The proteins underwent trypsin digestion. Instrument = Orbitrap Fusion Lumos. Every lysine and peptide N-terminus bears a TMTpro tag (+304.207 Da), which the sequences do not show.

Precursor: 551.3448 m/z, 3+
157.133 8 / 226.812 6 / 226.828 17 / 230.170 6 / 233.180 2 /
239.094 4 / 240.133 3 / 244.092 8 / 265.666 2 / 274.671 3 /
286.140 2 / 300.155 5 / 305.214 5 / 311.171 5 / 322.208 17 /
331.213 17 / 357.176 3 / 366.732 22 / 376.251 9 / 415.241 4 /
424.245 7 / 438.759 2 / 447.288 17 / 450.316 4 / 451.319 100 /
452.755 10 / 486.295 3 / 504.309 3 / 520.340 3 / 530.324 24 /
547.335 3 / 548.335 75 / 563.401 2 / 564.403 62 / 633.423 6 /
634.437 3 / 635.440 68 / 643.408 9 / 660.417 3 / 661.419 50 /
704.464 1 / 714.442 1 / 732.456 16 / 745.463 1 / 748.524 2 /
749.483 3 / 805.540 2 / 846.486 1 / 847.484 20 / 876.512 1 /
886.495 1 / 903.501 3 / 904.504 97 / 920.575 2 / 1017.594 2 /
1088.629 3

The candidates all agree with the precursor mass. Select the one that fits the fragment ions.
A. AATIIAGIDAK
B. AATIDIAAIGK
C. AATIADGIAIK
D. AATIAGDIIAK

It is C, AATIADGIAIK.

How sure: 99%
Ion assignments:
244.092 internal-ADG
286.140 internal-DGI
300.155 internal-IAD
305.214 intact tag
357.176 internal-IADG
376.251 b1
447.288 b2
451.319 y1
520.340 a3
530.324 b3-H2O
548.335 b3
564.403 y2
633.423 a4
635.440 y3
643.408 b4-H2O
661.419 b4
704.464 a5
714.442 b5-H2O
732.456 b5
748.524 y4
805.540 y5
847.484 b6
876.512 a7
886.495 b7-H2O
904.504 b7
920.575 y6
1017.594 b8
1088.629 b9